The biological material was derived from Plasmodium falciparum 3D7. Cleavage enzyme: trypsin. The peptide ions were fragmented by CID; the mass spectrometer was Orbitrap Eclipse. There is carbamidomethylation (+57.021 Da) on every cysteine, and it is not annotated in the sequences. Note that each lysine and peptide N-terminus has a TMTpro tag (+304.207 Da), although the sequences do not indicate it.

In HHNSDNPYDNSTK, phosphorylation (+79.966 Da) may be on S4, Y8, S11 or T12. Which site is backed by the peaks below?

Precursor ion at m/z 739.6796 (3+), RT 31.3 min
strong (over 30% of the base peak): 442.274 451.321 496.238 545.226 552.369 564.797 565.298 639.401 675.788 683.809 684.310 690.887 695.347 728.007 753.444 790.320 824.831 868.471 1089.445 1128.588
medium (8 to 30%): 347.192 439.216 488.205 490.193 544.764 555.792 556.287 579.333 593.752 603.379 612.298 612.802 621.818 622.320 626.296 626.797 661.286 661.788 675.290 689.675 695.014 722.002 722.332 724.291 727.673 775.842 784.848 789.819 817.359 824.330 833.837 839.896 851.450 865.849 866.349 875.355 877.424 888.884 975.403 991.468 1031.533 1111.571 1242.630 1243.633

The modification must be on S4, not on Y8, to fit b6²⁺ at 545.226, y7²⁺ at 564.797 and y7 at 1128.588. Compatible with b6²⁺ at 545.226, y4 at 753.444 and y5 at 868.471: S4. Not compatible: S11. What is seen for y2 at 552.369, y4 at 753.444 and y5 at 868.471 fits S4 and does not fit T12. site: S4 | peptide: HHNS[Phospho]DNPYDNSTK.

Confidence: 0.99
Peak labels: {"b3²⁺": 347.19, "b5-H3PO4²⁺": 439.22, "b1": 442.27, "y1": 451.32, "b5²⁺": 488.21, "internal DNPY": 490.19, "b6-H3PO4²⁺": 496.24, "b7-H3PO4²⁺": 544.76, "b6²⁺": 545.23, "y2": 552.37, "y7-H2O²⁺": 555.79, "y7-NH3²⁺": 556.29, "y7²⁺": 564.80, "y7²⁺ 13C": 565.30, "b2": 579.33, "b7²⁺": 593.75, "y8²⁺": 621.82, "y8²⁺ 13C": 622.32, "b8-H3PO4²⁺": 626.30, "b8-H3PO4²⁺ 13C": 626.80, "y3": 639.40, "b8²⁺": 675.29, "b8²⁺ 13C": 675.79, "b9-H3PO4²⁺": 683.81, "b9-H3PO4²⁺ 13C": 684.31, "b9-NH3²⁺": 724.29, "y4": 753.44, "b10²⁺": 789.82, "b11-H2O²⁺": 824.33, "y5-NH3": 851.45, "y5": 868.47, "b5-H3PO4": 877.42, "b5": 975.40, "b6-H3PO4": 991.47, "y6": 1031.53, "b6": 1089.45, "y7": 1128.59, "y8": 1242.63}